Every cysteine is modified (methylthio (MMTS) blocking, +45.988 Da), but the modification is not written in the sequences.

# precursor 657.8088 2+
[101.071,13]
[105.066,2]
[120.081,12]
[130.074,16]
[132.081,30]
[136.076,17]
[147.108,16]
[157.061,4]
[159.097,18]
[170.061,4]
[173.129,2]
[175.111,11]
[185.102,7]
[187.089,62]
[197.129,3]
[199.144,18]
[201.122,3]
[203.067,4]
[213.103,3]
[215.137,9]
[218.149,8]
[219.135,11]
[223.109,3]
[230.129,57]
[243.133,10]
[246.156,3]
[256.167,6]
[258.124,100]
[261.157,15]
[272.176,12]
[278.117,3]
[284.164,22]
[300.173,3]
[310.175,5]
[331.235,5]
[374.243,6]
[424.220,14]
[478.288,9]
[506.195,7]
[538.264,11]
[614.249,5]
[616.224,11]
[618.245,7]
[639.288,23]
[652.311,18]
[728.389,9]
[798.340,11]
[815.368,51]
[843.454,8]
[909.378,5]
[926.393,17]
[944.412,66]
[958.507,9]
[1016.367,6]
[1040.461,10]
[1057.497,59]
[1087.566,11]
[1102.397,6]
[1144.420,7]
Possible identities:
1. AWIEYNNNYK, 0.99
Mods: none | Chemical formula: C61H83N15O18 | Calculated monoisotopic mass: 1313.6041 Da | Error: -0.8 ppm | Bond coverage: 7 of 9 | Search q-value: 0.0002 | Species: Arabidopsis thaliana | Observed mass: 1313.603 Da | Residues the ladder does not order: A1-W2, Y9-K10
Labelled peaks:
  258.124 b2
  944.412 y7
  1057.497 y8
  230.129 a2
  815.368 y6
  652.311 y5
  136.076 imm(Y)
  926.393 y7-H2O
  424.220 y3
  272.176 internal-WI-CO
  538.264 y4
  798.340 y6-NH3
  243.133 internal-IE
  1040.461 y8-NH3
  215.137 internal-IE-CO
  310.175 y2
  300.173 internal-WI

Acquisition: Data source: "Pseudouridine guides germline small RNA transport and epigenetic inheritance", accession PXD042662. Source organism: Arabidopsis thaliana. The sample: extract: anti-GFP immunoprecipitation. The peptides result from digestion with trypsin. Instrument for these spectra: Orbitrap Exploris 480.